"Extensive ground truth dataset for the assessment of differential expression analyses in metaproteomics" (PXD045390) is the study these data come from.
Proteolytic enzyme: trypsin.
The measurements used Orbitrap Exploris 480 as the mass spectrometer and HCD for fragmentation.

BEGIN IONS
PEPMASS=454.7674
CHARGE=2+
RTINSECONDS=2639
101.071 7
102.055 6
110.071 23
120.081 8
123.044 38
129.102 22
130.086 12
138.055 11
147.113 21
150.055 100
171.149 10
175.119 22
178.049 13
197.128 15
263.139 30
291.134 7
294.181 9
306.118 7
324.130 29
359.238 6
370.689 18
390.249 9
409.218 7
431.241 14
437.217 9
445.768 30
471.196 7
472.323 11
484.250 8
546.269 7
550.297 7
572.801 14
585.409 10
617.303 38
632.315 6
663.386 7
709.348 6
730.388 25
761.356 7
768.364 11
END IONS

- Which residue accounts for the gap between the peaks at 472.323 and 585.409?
  They sit 113.086 apart, and that matches leucine or isoleucine (L/I) (residue mass 113.084).

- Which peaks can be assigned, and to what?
  110.071: immonium H
175.119: y1
306.118: b3-H2O
324.130: b3
359.238: y3
409.218: a4
437.217: b4
445.768: parent-H2O^2
472.323: y4
550.297: b5
585.409: y5
663.386: b6

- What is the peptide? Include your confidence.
  HDALLLAR [99%]